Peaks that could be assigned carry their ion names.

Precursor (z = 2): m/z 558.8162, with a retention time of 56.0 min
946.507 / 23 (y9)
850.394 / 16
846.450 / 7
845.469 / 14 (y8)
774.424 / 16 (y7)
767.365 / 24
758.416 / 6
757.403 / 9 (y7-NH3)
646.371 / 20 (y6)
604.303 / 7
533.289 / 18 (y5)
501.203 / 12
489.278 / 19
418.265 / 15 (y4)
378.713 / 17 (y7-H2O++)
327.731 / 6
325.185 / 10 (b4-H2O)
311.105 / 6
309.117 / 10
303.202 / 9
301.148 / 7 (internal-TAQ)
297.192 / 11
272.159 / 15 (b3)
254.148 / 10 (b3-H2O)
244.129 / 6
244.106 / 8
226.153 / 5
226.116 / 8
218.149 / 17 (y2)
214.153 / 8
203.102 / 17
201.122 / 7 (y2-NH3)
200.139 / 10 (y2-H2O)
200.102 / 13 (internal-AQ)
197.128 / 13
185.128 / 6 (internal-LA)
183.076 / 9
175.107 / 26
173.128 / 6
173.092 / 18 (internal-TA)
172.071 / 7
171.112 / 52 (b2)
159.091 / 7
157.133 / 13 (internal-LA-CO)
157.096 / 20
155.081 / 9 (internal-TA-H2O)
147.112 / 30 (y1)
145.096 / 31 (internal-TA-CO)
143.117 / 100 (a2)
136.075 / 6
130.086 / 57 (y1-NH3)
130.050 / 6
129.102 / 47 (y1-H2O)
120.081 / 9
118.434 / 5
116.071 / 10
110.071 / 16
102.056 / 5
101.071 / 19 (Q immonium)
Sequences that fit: {"AVTAQIDSLAK": "99%"}
PTMs: none; Intensity explained: 65%; Cleavages seen: 8 of 10; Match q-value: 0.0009; Precursor neutral mass: 1115.618 Da; Stretches of unproven order: A1-V2, S8-L9

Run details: Protein cleavage by trypsin. MS instrument: Q Exactive | fragmentation: HCD.